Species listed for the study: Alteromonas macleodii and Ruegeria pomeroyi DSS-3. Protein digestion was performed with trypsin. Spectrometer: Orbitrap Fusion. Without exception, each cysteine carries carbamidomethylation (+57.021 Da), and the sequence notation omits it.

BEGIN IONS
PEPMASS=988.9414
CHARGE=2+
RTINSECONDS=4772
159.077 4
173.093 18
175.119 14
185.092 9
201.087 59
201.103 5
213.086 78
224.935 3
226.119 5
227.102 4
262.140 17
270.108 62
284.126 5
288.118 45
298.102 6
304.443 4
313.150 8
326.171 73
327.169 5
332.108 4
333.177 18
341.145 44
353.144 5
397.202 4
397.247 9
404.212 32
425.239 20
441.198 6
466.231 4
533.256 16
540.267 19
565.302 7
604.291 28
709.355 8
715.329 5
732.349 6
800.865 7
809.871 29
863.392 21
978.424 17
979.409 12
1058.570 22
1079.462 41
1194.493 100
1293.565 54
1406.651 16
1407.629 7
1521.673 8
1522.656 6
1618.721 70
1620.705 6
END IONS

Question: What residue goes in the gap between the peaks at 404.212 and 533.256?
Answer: With a residue mass of 129.043, glutamate (E) matches the gap of 129.044.

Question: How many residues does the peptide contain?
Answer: The peptide is 19 residues long.

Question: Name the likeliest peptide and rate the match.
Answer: AESAPDLVDTDMQAEAADK
How sure: confident, 99%
Also possible: none

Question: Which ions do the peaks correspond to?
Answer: 159.08 SA internal, 173.09 a2, 185.09 PD-CO internal, 201.09 b2, 213.09 PD internal, 262.14 y2, 270.11 b3-H2O, 284.13 APD internal, 288.12 b3, 326.17 PDL internal, 332.11 DTD internal, 333.18 y3, 341.15 b4-H2O, 404.21 y4, 425.24 PDLV internal, 533.26 y5, 540.27 PDLVD internal, 604.29 y6, 715.33 y7-NH3, 732.35 y7, 800.87 y15-H2O 2+, 809.87 y15 2+, 863.39 y8, 978.42 y9, 1079.46 y10, 1194.49 y11, 1293.57 y12, 1406.65 y13, 1521.67 y14, 1618.72 y15

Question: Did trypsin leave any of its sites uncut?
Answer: None present.

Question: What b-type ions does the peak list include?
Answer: b2 and b3.

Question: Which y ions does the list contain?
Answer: y2, y3, y4, y5, y6, y7, y8, y9, y10, y11, y12, y13, y14 and y15.